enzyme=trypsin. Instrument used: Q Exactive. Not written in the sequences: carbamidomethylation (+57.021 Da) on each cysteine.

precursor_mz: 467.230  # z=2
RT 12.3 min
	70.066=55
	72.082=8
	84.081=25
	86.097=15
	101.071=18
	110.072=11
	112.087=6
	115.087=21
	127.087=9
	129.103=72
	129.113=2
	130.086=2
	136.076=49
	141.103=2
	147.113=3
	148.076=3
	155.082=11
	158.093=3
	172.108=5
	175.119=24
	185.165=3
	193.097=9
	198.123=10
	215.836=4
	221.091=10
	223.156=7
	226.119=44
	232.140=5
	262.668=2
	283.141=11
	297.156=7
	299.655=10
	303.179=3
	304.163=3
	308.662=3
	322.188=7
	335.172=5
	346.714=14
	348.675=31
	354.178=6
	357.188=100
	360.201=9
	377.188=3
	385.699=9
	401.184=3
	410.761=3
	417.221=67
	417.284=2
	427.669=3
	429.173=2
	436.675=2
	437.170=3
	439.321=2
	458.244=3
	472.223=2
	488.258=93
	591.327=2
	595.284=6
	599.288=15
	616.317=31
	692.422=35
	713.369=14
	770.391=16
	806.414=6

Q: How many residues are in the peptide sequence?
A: Length: 10 residues.

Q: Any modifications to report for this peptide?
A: No modifications to list.

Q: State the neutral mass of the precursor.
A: First m/z − 1.00728, then × 2: 932.445 Da.

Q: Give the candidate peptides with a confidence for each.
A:
#1 YGPQAGGAGR (confident, 99%)

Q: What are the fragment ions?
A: y8^2 at 357.188 | y6 at 488.258 | y5 at 417.221 | imm. P at 70.066 | imm. Y at 136.076 | internal-PQ at 226.119 | y8-NH3^2 at 348.675 | y7 at 616.317 | y1 at 175.119 | imm. Q at 101.071 | y9 at 770.391 | y7-NH3 at 599.288 | y8 at 713.369 | internal-GP at 155.082 | internal-GPQ at 283.141 | internal-PQ-CO at 198.123 | b2 at 221.091 | y4 at 360.201 | internal-GP-CO at 127.087 | a2 at 193.097 | y9^2 at 385.699 | internal-PQA at 297.156 | internal-GPQA at 354.178 | imm. R-NH3 at 112.087 | y2 at 232.140 | y3 at 303.179 | y7^2 at 308.662 | y1-NH3 at 158.093 | y9-NH3^2 at 377.188 | imm. R at 129.113 | b4-NH3 at 429.173

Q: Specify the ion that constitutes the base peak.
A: The ion at m/z 357.188 is y8^2, corresponding to the last 8 residues (PQAGGAGR), charge 2+.

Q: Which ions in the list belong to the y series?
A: y1, y2, y3, y4, y5, y6, y7, y8 and y9.